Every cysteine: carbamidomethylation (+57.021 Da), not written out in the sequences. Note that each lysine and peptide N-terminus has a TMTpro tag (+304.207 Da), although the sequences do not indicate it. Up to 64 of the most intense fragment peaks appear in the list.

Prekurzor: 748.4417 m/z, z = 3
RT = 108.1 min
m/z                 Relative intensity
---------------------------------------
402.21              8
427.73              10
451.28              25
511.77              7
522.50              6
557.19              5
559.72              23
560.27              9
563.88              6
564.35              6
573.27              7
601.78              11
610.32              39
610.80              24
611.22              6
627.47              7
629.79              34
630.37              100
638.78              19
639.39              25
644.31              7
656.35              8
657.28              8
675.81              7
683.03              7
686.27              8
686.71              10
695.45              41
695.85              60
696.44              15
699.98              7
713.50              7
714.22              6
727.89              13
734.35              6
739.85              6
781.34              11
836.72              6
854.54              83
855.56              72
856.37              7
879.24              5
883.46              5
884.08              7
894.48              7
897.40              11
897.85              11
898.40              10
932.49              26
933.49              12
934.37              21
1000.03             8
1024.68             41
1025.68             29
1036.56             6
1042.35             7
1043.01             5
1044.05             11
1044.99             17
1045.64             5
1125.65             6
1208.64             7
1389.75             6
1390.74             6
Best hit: AVTNIEWTGLPLATLLAR, high
Modified residues: only the fixed ones; Calculated monoisotopic mass: 2242.3010 Da; Error: +1.0 ppm; Backbone bonds with an ion: 9 of 17; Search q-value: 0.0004; Source protein: Putative sulfite oxidase (KY5_4620c, A0A291QDJ4); Organism: Streptomyces formicae; Order taken from the database: A1-I5, P11-L12, T14-L16, A17-R18
Peaks accounted for: y8 at 854.54, b10^2 at 695.85, y10 at 1024.68, b8^2 at 610.32, b9-H2O^2 at 629.79, y10 iso1 at 1025.68, b6 at 932.49, y17^2 or b15-H2O^2 at 934.37, b9^2 at 638.78, b6 iso1 at 933.49, y8^2 at 427.73, b16^2 at 1000.03, b5^2 at 402.21, y12^2 at 656.35, y5 at 573.27, y6-NH3 at 627.47, y6 at 644.31, b10 at 1389.75, b10 iso1 at 1390.74, y11 at 1125.65

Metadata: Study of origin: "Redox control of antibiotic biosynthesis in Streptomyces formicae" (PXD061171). The origin of the sample is Streptomyces formicae. Sample details: material: whole-cell biomass; medium: SFM agar; time: 5 days growth. Peptides were generated by digestion with trypsin. The instrument was Orbitrap Eclipse, and the fragmentation method was CID. MS2 resolution: low (0.5 m/z tolerance).